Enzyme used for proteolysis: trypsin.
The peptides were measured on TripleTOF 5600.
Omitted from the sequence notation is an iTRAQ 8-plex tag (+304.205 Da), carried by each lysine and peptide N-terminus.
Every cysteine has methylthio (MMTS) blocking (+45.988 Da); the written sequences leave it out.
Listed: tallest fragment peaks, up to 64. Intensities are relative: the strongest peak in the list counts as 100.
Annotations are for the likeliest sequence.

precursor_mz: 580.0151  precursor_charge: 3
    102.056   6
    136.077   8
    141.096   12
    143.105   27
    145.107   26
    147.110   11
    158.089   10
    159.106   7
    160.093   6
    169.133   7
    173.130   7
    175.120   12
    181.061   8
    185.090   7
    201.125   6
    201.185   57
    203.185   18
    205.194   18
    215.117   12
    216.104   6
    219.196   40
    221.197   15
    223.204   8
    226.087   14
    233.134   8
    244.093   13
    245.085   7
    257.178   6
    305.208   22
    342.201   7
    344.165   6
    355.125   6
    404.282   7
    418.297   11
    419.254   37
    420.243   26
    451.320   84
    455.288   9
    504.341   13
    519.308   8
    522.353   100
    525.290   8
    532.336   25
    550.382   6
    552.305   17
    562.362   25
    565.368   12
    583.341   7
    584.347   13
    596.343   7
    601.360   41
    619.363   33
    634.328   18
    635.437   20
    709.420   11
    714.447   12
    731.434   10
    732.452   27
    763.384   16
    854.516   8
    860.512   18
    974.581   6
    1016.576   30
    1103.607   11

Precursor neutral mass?
First m/z − 1.00728, then × 3: 1737.023 Da.

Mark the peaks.
451.32 = y1 +K, 522.35 = y2 +A, 635.44 = y3 +I, 419.25 = b1 +N, 532.34 = b2 +L, 619.36 = b3 +S, 732.45 = b4 +L, 860.51 = b5 +Q, 1103.61 = b7 +NE, 601.36 = b3-H2O, 714.45 = b4-H2O, 504.34 = a2

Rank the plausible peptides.
NLSLQNEIAK
Confidence: 99%

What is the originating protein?
Plakophilin-2 (PKP2, Q99959), residues 759 to 768.